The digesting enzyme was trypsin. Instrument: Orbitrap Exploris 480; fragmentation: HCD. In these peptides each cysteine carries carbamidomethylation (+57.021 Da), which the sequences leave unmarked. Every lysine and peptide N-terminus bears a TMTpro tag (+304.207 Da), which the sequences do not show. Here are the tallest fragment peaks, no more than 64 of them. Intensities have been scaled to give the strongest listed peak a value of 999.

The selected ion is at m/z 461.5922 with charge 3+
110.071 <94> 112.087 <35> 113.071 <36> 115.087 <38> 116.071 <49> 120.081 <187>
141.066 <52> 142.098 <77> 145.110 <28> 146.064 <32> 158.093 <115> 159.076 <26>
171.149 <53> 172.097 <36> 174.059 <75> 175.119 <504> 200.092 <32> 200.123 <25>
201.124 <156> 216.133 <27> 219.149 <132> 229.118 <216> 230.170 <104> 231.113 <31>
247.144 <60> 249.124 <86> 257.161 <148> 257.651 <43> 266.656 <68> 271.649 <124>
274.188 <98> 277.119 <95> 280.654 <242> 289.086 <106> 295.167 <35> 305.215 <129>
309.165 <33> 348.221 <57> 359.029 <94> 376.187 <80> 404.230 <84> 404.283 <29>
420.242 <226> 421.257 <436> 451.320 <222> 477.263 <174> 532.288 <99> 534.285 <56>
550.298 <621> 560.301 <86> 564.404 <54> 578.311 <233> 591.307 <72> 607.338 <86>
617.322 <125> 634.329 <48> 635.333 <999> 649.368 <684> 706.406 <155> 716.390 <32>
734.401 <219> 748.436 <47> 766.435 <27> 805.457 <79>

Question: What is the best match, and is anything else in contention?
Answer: DGTGVVEFVR (prob. 99%)

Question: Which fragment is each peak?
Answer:
y1	175.119
y2	274.188
y3	421.257
y4	550.298
y5	649.368
y6	748.436
y7	805.457
b1	420.242
b2	477.263
b3	578.311
b4	635.333
b5	734.401
y1-NH3	158.093
y2-NH3	257.161
y3-NH3	404.230
y4-H2O	532.288
b3-H2O	560.301
b4-H2O	617.322
b5-H2O	716.390
a4	607.338
a5	706.406
internal GT-H2O	141.066
internal GT	159.076
internal VE-CO	201.124
internal FV-CO	219.149
internal VE	229.118
internal FV	247.144
internal EF-CO	249.124
internal EF	277.119
internal VEF	376.187
Imm-R-NH3	112.087
Imm-F	120.081
cleaved tag	305.215

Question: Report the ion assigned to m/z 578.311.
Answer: m/z 578.311, ion b3, the first 3 residues (DGT), charge 1+.